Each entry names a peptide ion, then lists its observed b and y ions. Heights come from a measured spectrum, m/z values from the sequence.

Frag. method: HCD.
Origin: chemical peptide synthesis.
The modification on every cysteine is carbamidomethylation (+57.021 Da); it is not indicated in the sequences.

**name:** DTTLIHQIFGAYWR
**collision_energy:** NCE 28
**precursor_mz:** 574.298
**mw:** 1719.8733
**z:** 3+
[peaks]
175.119=5 "y1";
217.082=29 "b2";
318.130=4 "b3";
361.198=5 "y2";
400.198=8 "y6^2";
405.211=6 "b7^2";
431.214=6 "b4";
524.262=17 "y3";
589.299=36 "y9^2";
595.299=9 "y4";
645.841=38 "y10^2";
652.320=70 "y5";
702.383=25 "y11^2";
752.907=100 "y12^2";
799.389=61 "y6";
803.430=5 "y13^2";
809.415=16 "b7";
912.473=15 "y7";
922.499=18 "b8";
1040.531=15 "y8";
1177.590=4 "y9"

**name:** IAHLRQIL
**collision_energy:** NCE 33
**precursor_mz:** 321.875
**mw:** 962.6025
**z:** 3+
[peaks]
132.102=62 "y1";
185.128=14 "b2";
245.186=4 "y2";
296.190=27 "b5^2";
322.187=46 "b3";
360.219=30 "b6^2";
390.248=35 "y6^2";
425.767=3 "y7^2";
435.271=7 "b4";
529.346=46 "y4";
591.373=41 "b5";
642.430=100 "y5";
719.431=19 "b6";
779.489=7 "y6"

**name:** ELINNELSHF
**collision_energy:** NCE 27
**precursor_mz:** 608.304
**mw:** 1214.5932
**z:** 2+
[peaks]
166.086=4 "y1";
243.134=54 "b2";
303.145=17 "y2";
356.218=7 "b3";
390.177=26 "y3";
430.698=5 "y7^2";
487.241=17 "y8^2";
503.261=23 "y4";
543.783=3 "y9^2";
584.304=2 "b5";
632.304=20 "y5";
713.346=2 "b6";
746.347=36 "y6";
860.390=100 "y7";
973.474=55 "y8";
1086.558=1 "y9"

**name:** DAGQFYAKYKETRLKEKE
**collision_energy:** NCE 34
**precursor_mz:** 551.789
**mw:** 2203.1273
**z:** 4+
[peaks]
148.060=100 "y1";
187.071=65 "b2";
244.093=15 "b3";
268.164=3 "y6^3";
276.155=19 "y2";
372.151=2 "b4";
405.198=5 "y3";
441.914=3 "y10^3";
452.267=28 "y7^2";
484.612=2 "y11^3";
508.291=14 "y12^3";
516.788=6 "y8^2";
519.220=2 "b5";
520.260=3 "b13^3";
562.646=26 "y13^3";
580.835=8 "y9^2";
611.668=42 "y14^3";
654.355=11 "y15^3";
662.367=19 "y10^2";
673.362=70 "y16^3";
697.041=6 "y17^3";
726.414=12 "y11^2";
761.933=22 "y12^2";
843.465=33 "y13^2";
916.999=23 "y14^2"

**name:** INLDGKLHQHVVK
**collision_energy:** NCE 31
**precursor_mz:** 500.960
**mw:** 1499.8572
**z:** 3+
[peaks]
147.113=22 "y1";
173.128=1 "y3^2";
228.134=40 "b2";
246.181=18 "y2";
341.218=2 "b3";
345.250=5 "y3";
374.217=2 "y6^2";
430.759=3 "y7^2";
456.245=1 "b4";
482.309=10 "y4";
494.806=2 "y8^2";
513.267=1 "b5";
523.317=33 "y9^2";
578.815=3 "b10^2";
580.830=44 "y10^2";
610.367=8 "y5";
637.372=70 "y11^2";
641.362=2 "b6";
677.883=3 "b12^2";
694.394=100 "y12^2";
747.426=13 "y6";
860.510=10 "y7";
1045.626=4 "y9";
1160.653=3 "y10"

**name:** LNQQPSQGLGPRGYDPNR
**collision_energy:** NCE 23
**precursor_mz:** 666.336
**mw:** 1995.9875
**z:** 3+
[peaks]
175.119=1 "y1";
228.134=5 "b2";
356.193=9 "b3";
386.215=9 "y3";
484.251=15 "b4";
487.744=1 "y8^2";
516.255=3 "y9^2";
572.797=1 "y10^2";
601.307=3 "y11^2";
665.337=1 "y12^2";
708.853=3 "y13^2";
748.884=1 "b14^2";
757.379=100 "y14^2";
806.397=4 "b15^2";
821.408=18 "y15^2";
877.427=3 "y7";
885.438=11 "y16^2";
942.459=1 "y17^2";
966.500=1 "b9"

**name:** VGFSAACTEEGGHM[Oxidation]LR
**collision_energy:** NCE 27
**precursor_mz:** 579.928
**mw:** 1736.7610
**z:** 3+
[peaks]
157.097=23 "b2";
175.119=63 "y1";
304.166=11 "b3";
462.235=9 "b5";
523.240=11 "y9^2";
533.272=14 "b6";
603.255=53 "y10^2";
638.774=79 "y11^2";
674.293=71 "y12^2";
686.340=35 "y6";
717.809=98 "y13^2";
791.343=54 "y14^2";
815.383=21 "y7";
819.854=100 "y15^2";
1045.473=15 "y9"

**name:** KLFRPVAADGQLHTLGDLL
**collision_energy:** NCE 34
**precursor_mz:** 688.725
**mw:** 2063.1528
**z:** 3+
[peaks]
132.102=100 "y1";
242.186=8 "b2";
245.186=24 "y2";
406.761=4 "b7^2";
499.793=12 "b9^2";
528.303=4 "b10^2";
545.356=8 "b4";
592.333=19 "b11^2";
648.875=7 "b12^2";
717.404=23 "b13^2";
767.928=21 "b14^2";
768.425=27 "y7";
824.470=12 "b15^2";
852.981=8 "b16^2";
910.494=79 "b17^2";
911.994=10 "y17^2";
967.036=10 "b18^2";
968.536=22 "y18^2";
998.578=11 "b9";
1183.658=6 "b11";
1296.742=9 "b12"

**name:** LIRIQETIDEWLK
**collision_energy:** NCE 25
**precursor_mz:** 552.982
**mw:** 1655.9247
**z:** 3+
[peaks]
147.113=8 "y1";
227.175=8 "b2";
260.197=4 "y2";
312.713=13 "b5^2";
345.676=1 "y5^2";
377.235=20 "b6^2";
383.277=6 "b3";
402.219=14 "y6^2";
427.758=33 "b7^2";
446.276=6 "y3";
452.742=6 "y7^2";
484.300=4 "b8^2";
496.361=5 "b4";
541.814=2 "b9^2";
575.319=12 "y4";
606.335=1 "b10^2";
624.419=18 "b5";
690.346=100 "y5";
699.375=1 "b11^2";
715.886=58 "y11^2";
753.462=27 "b6";
755.917=1 "b12^2";
772.428=33 "y12^2";
803.430=51 "y6";
854.509=34 "b7";
904.477=27 "y7";
967.594=2 "b8";
1033.520=13 "y8";
1211.663=2 "b10"

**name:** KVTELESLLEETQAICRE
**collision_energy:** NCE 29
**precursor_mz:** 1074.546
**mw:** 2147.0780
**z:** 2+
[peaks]
304.162=12 "y2";
329.218=20 "b3";
458.261=20 "b4";
464.192=42 "y3";
571.345=32 "b5";
577.276=30 "y4";
648.313=36 "y5";
700.388=52 "b6";
776.372=25 "y6";
787.420=23 "b7";
877.420=59 "y7";
900.504=55 "b8";
1001.020=42 "b17^2";
1006.462=56 "y8";
1013.588=53 "b9";
1135.505=90 "y9";
1142.630=24 "b10";
1248.589=100 "y10";
1361.673=16 "y11";
1577.748=17 "y13"

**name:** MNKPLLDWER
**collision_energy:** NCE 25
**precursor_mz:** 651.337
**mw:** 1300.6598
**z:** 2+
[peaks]
175.119=9 "y1";
246.091=13 "b2";
374.186=7 "b3";
490.241=8 "y3";
528.795=30 "y8^2";
585.817=5 "y9^2";
605.268=7 "y4";
718.352=7 "y5";
831.436=4 "y6";
928.489=100 "y7"